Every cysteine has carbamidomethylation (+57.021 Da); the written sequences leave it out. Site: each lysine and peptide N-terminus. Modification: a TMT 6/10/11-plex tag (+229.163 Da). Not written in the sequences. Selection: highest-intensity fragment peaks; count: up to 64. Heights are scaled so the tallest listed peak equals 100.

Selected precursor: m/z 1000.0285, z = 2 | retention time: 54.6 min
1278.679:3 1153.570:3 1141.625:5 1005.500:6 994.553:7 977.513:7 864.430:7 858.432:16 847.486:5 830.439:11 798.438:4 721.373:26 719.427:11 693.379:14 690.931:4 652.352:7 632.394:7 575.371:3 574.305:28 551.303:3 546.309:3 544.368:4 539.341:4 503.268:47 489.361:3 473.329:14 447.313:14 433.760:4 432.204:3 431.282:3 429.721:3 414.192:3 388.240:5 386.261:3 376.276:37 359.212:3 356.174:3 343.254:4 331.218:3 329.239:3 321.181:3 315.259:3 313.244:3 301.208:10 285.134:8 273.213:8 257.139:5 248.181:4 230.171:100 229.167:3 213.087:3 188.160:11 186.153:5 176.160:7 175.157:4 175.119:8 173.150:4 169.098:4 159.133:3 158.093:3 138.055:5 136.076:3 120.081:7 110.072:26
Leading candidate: ASDAFHFFQSGQAK
Reliability: very strong
Elemental formula: C86[13C]8H137N21[15N]2O25 | Calculated mass: 1998.0365 Da | Matched intensity: 72% | Bonds covered: 13 of 13 | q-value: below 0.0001 | Protein match: Clustered mitochondria protein homolog (Cluh, Q5SW19) | Organism: Mus musculus | Order taken from the database: none
Assignments: 376.28: y1 | 447.31: y2 | 575.37: y3 | 632.39: y4 | 719.43: y5 | 847.49: y6 | 994.55: y7 | 1141.63: y8 | 1278.68: y9 | 301.21: b1 | 388.24: b2 | 503.27: b3 | 574.31: b4 | 721.37: b5 | 858.43: b6 | 1005.50: b7 | 273.21: a1 | 546.31: a4 | 693.38: a5 | 830.44: a6 | 257.14: int. FH-CO | 285.13: int. FH | 356.17: int. AFH | 432.20: int. FHF | 110.07: H immonium | 120.08: F immonium | 230.17: cleaved tag

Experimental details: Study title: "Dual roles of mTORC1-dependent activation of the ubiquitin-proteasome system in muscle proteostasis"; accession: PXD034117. Taxon: Mus musculus. Experimental condition: material: skeletal muscle. Peptides were produced with trypsin as the protease. For these measurements the instrument was Q Exactive HF.